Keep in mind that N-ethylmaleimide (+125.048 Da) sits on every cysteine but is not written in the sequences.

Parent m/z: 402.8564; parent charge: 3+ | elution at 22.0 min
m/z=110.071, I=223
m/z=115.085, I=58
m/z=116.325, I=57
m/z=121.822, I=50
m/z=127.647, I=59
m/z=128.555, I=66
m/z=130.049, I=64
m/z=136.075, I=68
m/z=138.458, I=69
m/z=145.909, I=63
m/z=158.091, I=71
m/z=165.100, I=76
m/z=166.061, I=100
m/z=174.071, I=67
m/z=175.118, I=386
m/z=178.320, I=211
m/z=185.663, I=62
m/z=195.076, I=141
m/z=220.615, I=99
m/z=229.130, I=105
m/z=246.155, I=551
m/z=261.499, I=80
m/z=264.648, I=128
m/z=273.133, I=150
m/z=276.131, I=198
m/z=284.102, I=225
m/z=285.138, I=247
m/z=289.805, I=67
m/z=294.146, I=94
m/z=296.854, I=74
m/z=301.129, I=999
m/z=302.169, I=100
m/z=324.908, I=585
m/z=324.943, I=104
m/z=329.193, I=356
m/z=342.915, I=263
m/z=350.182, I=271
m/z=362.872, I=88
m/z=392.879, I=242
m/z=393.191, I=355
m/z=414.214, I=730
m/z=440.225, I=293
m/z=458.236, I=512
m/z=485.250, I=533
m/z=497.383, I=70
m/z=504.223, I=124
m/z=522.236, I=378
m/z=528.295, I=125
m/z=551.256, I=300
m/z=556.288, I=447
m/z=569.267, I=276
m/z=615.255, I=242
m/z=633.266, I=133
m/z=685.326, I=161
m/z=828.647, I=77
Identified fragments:
ion	m/z
y1	175.12
y2	246.16
y3	393.19
y4	522.24
b2	301.13
b3	414.21
b4	485.25
b5	556.29
b6	685.33
y1-NH3	158.09
y2-NH3	229.13
y3-CH4SO	329.19
y4-CH4SO	458.24
y4-H2O	504.22
y5-H2O	633.27
a2	273.13
a5	528.30
immonium H	110.07
immonium Y	136.08
Proposed sequence: YHIAAEEM(+15.99)AR, near certain, 99%
Mods: oxidation on M8
Formula: C51H79N15O17S
Calculated monoisotopic mass: 1205.5499 Da
Mass error: -2.1 ppm
Matched intensity: 55%
Neutral mass: 1205.547 Da

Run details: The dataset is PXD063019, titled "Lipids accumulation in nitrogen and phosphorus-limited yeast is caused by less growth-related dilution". Species in the dataset: Yarrowia lipolytica and Rhodotorula toruloides. Sample details: strain: IFO0880; material: cells; method: label-free data-dependent acquisition, Orbitrap Fusion Lumos. Enzyme used for proteolysis: trypsin. Frag. method: HCD.